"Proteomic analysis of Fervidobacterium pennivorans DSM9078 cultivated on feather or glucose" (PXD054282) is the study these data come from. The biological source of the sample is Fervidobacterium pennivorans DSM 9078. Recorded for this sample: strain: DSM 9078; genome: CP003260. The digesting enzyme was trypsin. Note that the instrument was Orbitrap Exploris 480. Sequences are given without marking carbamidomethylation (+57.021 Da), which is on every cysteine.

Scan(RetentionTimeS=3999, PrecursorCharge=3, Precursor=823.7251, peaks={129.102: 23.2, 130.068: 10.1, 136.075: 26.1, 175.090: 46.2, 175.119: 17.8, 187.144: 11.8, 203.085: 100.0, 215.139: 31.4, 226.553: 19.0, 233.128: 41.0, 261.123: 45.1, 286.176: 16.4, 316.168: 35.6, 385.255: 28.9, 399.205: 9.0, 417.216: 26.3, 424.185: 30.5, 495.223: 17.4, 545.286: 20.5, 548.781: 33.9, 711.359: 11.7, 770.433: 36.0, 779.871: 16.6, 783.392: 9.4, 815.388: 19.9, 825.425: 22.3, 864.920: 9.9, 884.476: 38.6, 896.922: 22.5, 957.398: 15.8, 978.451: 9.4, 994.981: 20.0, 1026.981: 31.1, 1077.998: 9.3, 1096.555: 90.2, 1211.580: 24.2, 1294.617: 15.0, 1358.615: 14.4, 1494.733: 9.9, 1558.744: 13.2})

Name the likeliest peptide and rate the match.
MAITPYYASLM(+15.99)DPDNPKCPIR
Confidence: 99%

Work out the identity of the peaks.
203.085 b2, 1096.555 y9, 175.090 a2, 261.123 internal PY, 233.128 internal PY-CO, 884.476 y7, 770.433 y6, 316.168 b3, 548.781 y9++, 215.139 internal IT, 1026.981 y17++, 424.185 internal PYY, 385.255 y3, 417.216 b4, 136.075 immonium Y, 1211.580 y10, 896.922 y15++, 545.286 y4, 994.981 y17-CH4SO++, 815.388 y14++, 175.119 y1, 495.223 internal PYYA, 779.871 y13++, 286.176 internal AIT, 1294.617 y11-CH4SO, 1358.615 y11, 1558.744 y13, 187.144 internal IT-CO, 1494.733 y13-CH4SO, 864.920 y15-CH4SO++, 783.392 y14-CH4SO++, 978.451 y16++, 399.205 b4-H2O

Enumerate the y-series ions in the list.
y1, y3, y4, y6, y7, y9, y10, y11, y13, y14, y15, y16 and y17.